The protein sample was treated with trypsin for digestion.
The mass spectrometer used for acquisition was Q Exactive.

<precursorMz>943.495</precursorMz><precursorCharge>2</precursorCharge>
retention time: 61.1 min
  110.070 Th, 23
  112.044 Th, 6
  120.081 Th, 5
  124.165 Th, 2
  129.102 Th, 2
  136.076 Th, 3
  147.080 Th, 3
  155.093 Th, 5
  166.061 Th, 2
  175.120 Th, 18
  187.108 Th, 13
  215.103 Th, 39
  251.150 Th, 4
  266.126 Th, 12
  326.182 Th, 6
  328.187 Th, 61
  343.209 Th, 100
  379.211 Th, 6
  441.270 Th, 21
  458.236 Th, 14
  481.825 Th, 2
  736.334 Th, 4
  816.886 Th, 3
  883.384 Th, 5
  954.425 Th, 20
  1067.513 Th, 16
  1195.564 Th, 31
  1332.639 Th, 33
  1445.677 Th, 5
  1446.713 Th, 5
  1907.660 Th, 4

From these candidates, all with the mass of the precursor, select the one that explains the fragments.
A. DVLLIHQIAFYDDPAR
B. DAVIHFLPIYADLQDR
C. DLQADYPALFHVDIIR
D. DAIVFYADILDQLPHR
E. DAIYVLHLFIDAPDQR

Option: A; peptide: DVLLIHQIAFYDDPAR. Series b and y, matched ions: 12 for A, 1 for B, 1 for C, 1 for D and 1 for E.

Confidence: high
Peak assignments: 110.070 [imm. H] | 120.081 [imm. F] | 136.076 [imm. Y] | 175.120 [y1+] | 187.108 [a2+] | 215.103 [b2+] | 251.150 [IH internal] | 266.126 [HQ internal] | 326.182 [y3-NH3+] | 328.187 [b3+] | 343.209 [y3+] | 379.211 [IHQ internal] | 441.270 [b4+] | 458.236 [y4+] | 736.334 [y6+] | 883.384 [y7+] | 954.425 [y8+] | 1067.513 [y9+] | 1195.564 [y10+] | 1332.639 [y11+]